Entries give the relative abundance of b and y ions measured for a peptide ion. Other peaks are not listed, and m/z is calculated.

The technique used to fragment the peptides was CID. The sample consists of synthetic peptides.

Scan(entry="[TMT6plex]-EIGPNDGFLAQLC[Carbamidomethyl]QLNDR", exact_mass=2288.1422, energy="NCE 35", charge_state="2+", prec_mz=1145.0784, mass=np.array([359.213,472.297,517.273,529.318,645.331,740.414,805.362,855.441,912.462,918.446,965.976,1046.505,1059.531,1117.542,1172.615,1230.626,1243.652,1371.711,1377.694,1434.716,1484.795,1549.743,1644.825,1663.786,1760.839,1772.884,1817.860,1885.968,1930.944]), int=np.array([800,900,100,500,200,400,700,7700,300,800,200,800,1200,1300,700,1000,1000,800,300,10000,600,400,300,100,900,200,1899,300,800]), annotation=["b1","b2","y4","b3","y5","b5","y6","b6","b7","y7","y17^2","y8","b8","y9","b9","y10","b10","b11","y11","y12","b12","y13","b13","y14","y15","b14","y16","b15","y17"])

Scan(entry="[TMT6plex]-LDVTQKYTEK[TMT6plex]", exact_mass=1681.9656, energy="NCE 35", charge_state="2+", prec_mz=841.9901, mass=np.array([376.276,457.779,458.281,505.318,513.295,606.366,654.356,658.397,769.429,786.456,897.524,1025.583,1077.614,1178.662,1225.699,1307.704]), int=np.array([5488,1342,7559,732,244,244,122,4634,488,6587,10000,4023,1951,610,9756,3779]), annotation=["y1","b6^2","b2","y2","y6^2","y3","b9^2","b4","y4","b5","y5","y6","b7","b8","y8","b9"])

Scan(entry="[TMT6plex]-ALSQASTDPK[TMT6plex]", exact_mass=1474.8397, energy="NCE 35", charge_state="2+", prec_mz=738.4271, mass=np.array([301.207,376.276,414.291,473.328,501.323,588.355,629.382,689.403,700.419,776.435,787.451,847.472,888.499,975.531,1003.526,1062.563,1175.647]), int=np.array([200,500,300,10000,200,100,400,200,800,200,200,200,100,100,9502,300,100]), annotation=["b1","y1","b2","y2","b3","y3","b4","y4","b5","y5","b6","y6","b7","y7","b8","y8","y9"])

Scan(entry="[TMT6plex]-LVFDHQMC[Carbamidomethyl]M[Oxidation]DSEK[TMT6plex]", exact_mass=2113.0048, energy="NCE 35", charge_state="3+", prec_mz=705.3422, mass=np.array([343.254,376.276,421.242,427.710,442.323,485.271,505.318,507.725,550.792,573.246,589.391,592.350,630.807,637.275,707.377,761.838,763.318,805.354,836.852,841.477,854.413,869.875,886.386,969.536,1014.443,1100.576,1145.484,1260.607,1273.542]), int=np.array([1000,3101,1600,200,1100,10000,1500,1000,3799,700,1000,5200,1801,1400,100,4500,700,1500,400,3799,1600,1100,400,1801,2300,400,2100,100,200]), annotation=["b1","y1","b5^2","y5^2","b2","b6^2","y2","y6^2","b7^2","y7^2","b3","y3","b8^2","y8^2","y4","b10^2","y10^2","b11^2","y11^2","b5","y5","b12^2","y12^2","b6","y6","b7","y7","b8","y8"])

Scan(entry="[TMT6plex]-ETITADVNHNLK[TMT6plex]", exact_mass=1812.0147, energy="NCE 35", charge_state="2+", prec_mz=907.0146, mass=np.array([359.213,376.276,460.260,477.290,489.360,570.322,573.345,603.403,605.817,662.838,674.392,677.388,719.380,727.912,740.462,745.429,854.505,860.456,953.573,959.525,1068.600,1073.568,1139.637,1210.627,1240.685,1324.669,1353.769,1437.754,1454.816]), int=np.array([1600,2600,1899,100,1500,100,2400,2800,200,600,2400,800,800,1100,2800,1700,2900,10000,7100,2100,2700,2000,2200,1700,3999,1300,900,2100,1400]), annotation=["b1","y1","b2","y6^2","y2","y8^2","b3","y3","b9^2","b10^2","b4","y10^2","b11^2","y11^2","y4","b5","y5","b6","y6","b7","y7","b8","y8","b9","y9","b10","y10","b11","y11"])